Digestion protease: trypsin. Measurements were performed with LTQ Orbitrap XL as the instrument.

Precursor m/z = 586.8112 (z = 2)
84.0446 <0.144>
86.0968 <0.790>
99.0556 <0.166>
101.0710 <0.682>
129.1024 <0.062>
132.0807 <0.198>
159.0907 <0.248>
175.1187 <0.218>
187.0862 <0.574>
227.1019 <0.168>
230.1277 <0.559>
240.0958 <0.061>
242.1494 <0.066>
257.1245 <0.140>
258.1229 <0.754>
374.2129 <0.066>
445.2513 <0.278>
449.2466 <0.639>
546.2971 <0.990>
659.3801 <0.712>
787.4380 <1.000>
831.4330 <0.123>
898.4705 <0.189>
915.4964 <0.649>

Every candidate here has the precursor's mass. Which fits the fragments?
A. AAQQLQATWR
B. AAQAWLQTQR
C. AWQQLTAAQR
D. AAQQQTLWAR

AWQQLTAAQR, option C. b and y ions with a match: 1 for A, 2 for B, 8 for C and 1 for D.

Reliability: near certain, 99%
Fragment assignments: imm Q-NH3 84.04, imm L/I 86.10, imm Q 101.07, imm W 159.09, y1 175.12, a2 230.13, QL internal 242.15, QQ internal 257.12, b2 258.12, y3 374.21, y4 445.25, y8-H2O++ 449.25, y5 546.30, y6 659.38, y7 787.44, y8-NH3 898.47, y8 915.50